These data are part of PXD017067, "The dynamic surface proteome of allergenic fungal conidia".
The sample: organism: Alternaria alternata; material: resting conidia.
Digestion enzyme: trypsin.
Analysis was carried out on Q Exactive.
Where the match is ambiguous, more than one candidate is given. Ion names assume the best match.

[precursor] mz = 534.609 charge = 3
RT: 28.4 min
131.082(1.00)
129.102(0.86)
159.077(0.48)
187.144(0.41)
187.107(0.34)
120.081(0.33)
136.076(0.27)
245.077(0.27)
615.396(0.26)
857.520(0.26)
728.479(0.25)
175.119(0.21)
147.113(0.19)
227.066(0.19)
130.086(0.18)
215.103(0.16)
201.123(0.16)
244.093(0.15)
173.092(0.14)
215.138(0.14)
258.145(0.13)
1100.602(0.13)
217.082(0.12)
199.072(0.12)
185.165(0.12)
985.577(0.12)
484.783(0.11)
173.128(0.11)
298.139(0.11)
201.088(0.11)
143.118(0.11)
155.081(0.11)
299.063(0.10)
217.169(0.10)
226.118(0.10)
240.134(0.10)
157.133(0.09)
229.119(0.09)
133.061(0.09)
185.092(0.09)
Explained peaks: 147.11 = y1 +K; 615.40 = y5; 728.48 = y6 +I; 857.52 = y7 +E; 985.58 = y8 +Q; 1100.60 = y9 +D; 159.08 = b2 +SA; 129.10 = y1-H2O; 130.09 = y1-NH3; 258.15 = y2-NH3; 484.78 = y8-NH3^2+; 131.08 = a2
What it could be:
1. SAEDVDQEIARLQK (0.99)
Chemical formula: C66H112N20O26
Calculated monoisotopic mass: 1600.8057 Da
Matched intensity: 47%
Source protein: Nuclear segregation protein (AA0117_g9999, A0A4Q4N7A5)
Observed mass: 1600.805 Da